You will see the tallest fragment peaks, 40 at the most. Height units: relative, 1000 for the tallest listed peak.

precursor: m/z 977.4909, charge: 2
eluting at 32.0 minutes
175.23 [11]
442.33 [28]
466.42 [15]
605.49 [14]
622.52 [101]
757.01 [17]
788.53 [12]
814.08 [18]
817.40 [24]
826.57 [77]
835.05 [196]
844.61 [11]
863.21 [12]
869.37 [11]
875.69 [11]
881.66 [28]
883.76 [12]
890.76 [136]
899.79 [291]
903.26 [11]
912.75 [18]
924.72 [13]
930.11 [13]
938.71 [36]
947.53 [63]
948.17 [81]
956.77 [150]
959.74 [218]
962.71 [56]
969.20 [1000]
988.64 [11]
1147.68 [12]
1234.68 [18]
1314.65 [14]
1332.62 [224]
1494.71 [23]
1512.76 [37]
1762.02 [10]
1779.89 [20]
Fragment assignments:
175.23 → y1 +R
622.52 → y4 +YRK
1512.76 → y14
835.05 → y15^2 +R
1332.62 → b14
1779.89 → b17 +YRK
890.76 → b17^2
1494.71 → y14-18
1314.65 → b14-18
817.40 → b16-18^2
881.66 → b17-18^2
First choice: GLDRPSSSASTASDYRKR - 0.90
Mods: none
Calculated mass: 1952.9664 Da
Precursor mass error: +0.4 ppm
Share of listed intensity explained: 27%
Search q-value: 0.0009
Protein: Sorbin and SH3 domain-containing protein 2 isoform X1 (SORBS2, A0ABM5GIG9)
Taxon: Pogona vitticeps
Precursor neutral mass: 1952.967 Da

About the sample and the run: Species of origin: Pogona vitticeps. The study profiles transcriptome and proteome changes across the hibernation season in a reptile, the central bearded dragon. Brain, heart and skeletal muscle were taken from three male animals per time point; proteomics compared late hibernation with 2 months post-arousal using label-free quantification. Proteolysis was carried out with trypsin. What were the spectra measured on? Orbitrap Fusion Lumos. The fragment scans are low resolution (about ±0.5 m/z).